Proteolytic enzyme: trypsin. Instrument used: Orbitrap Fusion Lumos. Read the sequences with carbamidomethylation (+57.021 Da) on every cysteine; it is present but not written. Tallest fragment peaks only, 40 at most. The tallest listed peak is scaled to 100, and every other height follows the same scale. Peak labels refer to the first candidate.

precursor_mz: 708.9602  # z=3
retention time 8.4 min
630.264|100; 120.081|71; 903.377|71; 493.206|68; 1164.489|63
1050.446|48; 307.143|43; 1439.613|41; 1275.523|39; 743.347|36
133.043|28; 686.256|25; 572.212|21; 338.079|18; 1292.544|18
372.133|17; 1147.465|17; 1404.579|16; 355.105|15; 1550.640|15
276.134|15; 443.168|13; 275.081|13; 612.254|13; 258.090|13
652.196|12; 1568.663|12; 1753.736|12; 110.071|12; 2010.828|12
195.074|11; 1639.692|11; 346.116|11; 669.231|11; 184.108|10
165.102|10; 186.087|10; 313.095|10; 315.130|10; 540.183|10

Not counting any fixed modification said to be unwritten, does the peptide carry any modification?
Negative.

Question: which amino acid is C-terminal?
That is lysine (K).

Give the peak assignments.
{"630.264": "y5", "120.081": "imm(F)", "903.377": "y7", "493.206": "y4", "1164.489": "y9", "1050.446": "y8", "307.143": "y2", "1439.613": "y11", "1275.523": "y10-NH3", "743.347": "y6", "133.043": "imm(C(cam))", "686.256": "b6", "572.212": "internal PCNAE", "1292.544": "y10", "372.133": "b3", "1147.465": "y9-NH3", "355.105": "b3-NH3", "1550.640": "y12-H2O", "276.134": "internal FQ", "443.168": "internal PCNA", "275.081": "internal CN", "612.254": "y5-H2O", "258.090": "internal PC", "1568.663": "y12", "1753.736": "y14", "110.071": "imm(H)", "2010.828": "y16", "195.074": "b2-NH3", "1639.692": "y13", "346.116": "internal CNA", "669.231": "b6-NH3", "184.108": "a2", "186.087": "internal NA", "315.130": "internal NAE", "540.183": "b5-NH3"}

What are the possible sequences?
#1 NPCNAEFQNFCIHGECK (very strong)

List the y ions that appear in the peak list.
y2, y4, y5, y6, y7, y8, y9, y10, y11, y12, y13, y14 and y16.